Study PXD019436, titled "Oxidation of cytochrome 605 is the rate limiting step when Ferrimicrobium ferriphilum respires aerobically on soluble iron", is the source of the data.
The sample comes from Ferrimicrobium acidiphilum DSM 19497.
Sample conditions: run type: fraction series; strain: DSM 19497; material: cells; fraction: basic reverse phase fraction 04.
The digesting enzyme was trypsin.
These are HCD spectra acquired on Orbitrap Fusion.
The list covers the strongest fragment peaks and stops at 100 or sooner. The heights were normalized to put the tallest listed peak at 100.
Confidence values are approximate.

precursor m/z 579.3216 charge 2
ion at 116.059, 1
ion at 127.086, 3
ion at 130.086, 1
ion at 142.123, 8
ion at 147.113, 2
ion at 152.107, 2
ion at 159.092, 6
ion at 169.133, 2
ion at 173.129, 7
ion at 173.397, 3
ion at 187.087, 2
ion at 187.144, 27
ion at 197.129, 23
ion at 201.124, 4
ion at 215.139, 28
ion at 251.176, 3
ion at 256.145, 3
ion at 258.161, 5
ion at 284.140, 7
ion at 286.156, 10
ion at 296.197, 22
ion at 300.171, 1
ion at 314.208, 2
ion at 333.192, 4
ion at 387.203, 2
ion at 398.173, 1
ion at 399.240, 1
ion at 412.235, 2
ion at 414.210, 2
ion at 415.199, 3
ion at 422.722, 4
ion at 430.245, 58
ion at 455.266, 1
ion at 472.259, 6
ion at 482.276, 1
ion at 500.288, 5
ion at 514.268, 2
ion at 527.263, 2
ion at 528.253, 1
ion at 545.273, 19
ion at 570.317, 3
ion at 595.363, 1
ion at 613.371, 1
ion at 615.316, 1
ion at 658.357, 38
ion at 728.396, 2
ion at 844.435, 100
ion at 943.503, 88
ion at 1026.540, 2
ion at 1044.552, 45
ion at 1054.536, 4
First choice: ITVWLDPWK
Posterior probability: 99%
Other possibilities: n/a
PTMs: none | Calculated mass: 1156.6281 Da | Share of listed intensity explained: 94% | Backbone bonds with an ion: 8 of 8 | Protein match: Lipid II flippase FtsW (ftsW1, A0A0D8FXQ0) | Protein positions: 253-261 | Organism: Ferrimicrobium acidiphilum | Neutral mass: 1156.629 Da | Order not fixed by the main ion series: none
Peak identities: y6 at 844.435, y7 at 943.503, y3 at 430.245, y8 at 1044.552, y5 at 658.357, b2 at 215.139, a2 at 187.144, b2-H2O at 197.129, b3-H2O at 296.197, y4 at 545.273, int. VW at 286.156, int. PW at 284.140, int. TV-CO at 173.129, immonium W at 159.092, y7++ at 472.259, int. VW-CO at 258.161, b4 at 500.288, y2 at 333.192, y6++ at 422.722, int. TV at 201.124, int. WLD at 415.199, precursor-H2O++ at 570.317, int. PW-CO at 256.145, y1 at 147.113, int. TVW at 387.203, y3-H2O at 412.235, y6-NH3++ at 414.210, y8-H2O at 1026.540, y8-NH3++ at 514.268, b3 at 314.208, b6 at 728.396, y4-H2O at 527.263, b4-H2O at 482.276, b5 at 613.371, int. WL at 300.171, int. VWL at 399.240, y1-NH3 at 130.086, b5-H2O at 595.363